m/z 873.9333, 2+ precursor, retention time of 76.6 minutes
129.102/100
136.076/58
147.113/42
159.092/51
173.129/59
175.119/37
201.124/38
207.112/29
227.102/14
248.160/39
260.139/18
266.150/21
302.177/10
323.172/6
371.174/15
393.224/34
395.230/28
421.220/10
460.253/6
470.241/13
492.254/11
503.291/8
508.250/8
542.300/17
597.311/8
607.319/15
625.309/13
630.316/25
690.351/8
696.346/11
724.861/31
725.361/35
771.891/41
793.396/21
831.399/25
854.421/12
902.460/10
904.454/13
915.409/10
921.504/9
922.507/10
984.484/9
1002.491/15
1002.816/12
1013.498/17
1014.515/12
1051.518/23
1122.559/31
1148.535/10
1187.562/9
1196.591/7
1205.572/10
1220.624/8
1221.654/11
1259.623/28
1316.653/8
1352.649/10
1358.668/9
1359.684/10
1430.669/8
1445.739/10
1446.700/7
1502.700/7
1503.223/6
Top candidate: GFPSVHAFNTFFFTK (very strong, 99%)
Mods: none
Monoisotopic mass: 1745.8566 Da
Precursor mass error: -2.6 ppm
Share of listed intensity explained: 41%
Bond coverage: 10 of 14
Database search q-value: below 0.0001
Species: Mus musculus
Observed mass: 1745.852 Da
Order taken from the database: G1-F2, S4-V5, N9-F11
Peak labels:
129.102/100 y1-H2O+
136.076/58 ?
147.113/42 y1+
159.092/51 ?
173.129/59 ?
175.119/37 ?
201.124/38 ?
207.112/29 ?
227.102/14 ?
248.160/39 y2+
260.139/18 ?
266.150/21 ?
302.177/10 ?
323.172/6 ?
371.174/15 b4-H2O+
393.224/34 ?
395.230/28 y3+
421.220/10 internal PSVH
460.253/6 ?
470.241/13 b5-H2O+
492.254/11 internal PSVHA
503.291/8 ?
508.250/8 ?
542.300/17 y4+
597.311/8 a6+
607.319/15 ?
625.309/13 b6+
630.316/25 y10++
690.351/8 ?
696.346/11 b7+
724.861/31 ?
725.361/35 ?
771.891/41 y13++
793.396/21 ?
831.399/25 ?
854.421/12 ?
902.460/10 ?
904.454/13 y7+
915.409/10 ?
921.504/9 ?
922.507/10 ?
984.484/9 ?
1002.491/15 ?
1002.816/12 ?
1013.498/17 ?
1014.515/12 ?
1051.518/23 y8+
1122.559/31 y9+
1148.535/10 ?
1187.562/9 b11-H2O+
1196.591/7 ?
1205.572/10 b11+
1220.624/8 ?
1221.654/11 ?
1259.623/28 y10+
1316.653/8 ?
1352.649/10 b12+
1358.668/9 ?
1359.684/10 ?
1430.669/8 ?
1445.739/10 y12+
1446.700/7 ?
1502.700/7 ?
1503.223/6 ?

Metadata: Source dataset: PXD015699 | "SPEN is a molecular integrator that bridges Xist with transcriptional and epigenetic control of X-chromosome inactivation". The sample analysed here came from Mus musculus. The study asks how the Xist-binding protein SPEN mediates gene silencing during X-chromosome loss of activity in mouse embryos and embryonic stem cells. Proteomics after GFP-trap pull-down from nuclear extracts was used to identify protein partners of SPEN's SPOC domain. Recorded for this sample: material: nuclear extract; extract: GFP-trap immunoprecipitate. For digestion, trypsin was used. Instrument and fragmentation method: Q Exactive HF-X, HCD.